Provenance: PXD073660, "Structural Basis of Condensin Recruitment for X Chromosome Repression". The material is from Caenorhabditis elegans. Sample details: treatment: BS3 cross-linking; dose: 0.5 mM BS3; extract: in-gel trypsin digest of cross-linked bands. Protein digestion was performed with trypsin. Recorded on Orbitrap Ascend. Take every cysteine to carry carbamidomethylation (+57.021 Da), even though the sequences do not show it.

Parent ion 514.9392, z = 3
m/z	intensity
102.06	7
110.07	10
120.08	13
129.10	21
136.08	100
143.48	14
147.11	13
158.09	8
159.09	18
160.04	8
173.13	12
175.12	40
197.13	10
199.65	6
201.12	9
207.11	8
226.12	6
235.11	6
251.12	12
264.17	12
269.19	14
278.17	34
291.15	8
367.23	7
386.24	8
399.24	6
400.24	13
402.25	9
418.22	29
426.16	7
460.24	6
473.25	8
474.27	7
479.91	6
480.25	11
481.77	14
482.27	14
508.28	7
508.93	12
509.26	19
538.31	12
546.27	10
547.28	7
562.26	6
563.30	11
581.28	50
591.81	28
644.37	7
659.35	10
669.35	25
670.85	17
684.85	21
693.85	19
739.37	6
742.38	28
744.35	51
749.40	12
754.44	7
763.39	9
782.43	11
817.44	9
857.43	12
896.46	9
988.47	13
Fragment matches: E immonium = 102.06, Y immonium = 136.08, y1-NH3 = 158.09, W immonium = 159.09, y1 = 175.12, b4²⁺ = 278.17, y4²⁺ = 291.15, int. RLE = 399.24, b6²⁺ = 400.24, y3 = 418.22, b7-NH3²⁺ = 473.25, b7²⁺ = 481.77, b7²⁺ 13C = 482.27, prec-H2O³⁺ = 508.93, prec-NH3³⁺ = 509.26, b4-NH3 = 538.31, b8²⁺ = 563.30, y4 = 581.28, b9²⁺ = 591.81, b5-NH3 = 669.35, b10²⁺ = 684.85, y10²⁺ = 693.85, y5 = 744.35, b6-NH3 = 782.43, y6 = 857.43, y7 = 988.47
Proposed sequence: RRLEMIYYGWR - 0.99
Modified residues: none
Precursor error: +2.1 ppm
Cleavages seen: 8 of 10
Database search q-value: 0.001
Protein match: Zinc finger protein sdc-3 (sdc-3, P34706)
Location: 1980-1990
Organism: Caenorhabditis elegans
Residues whose order the peaks leave open: R2-E4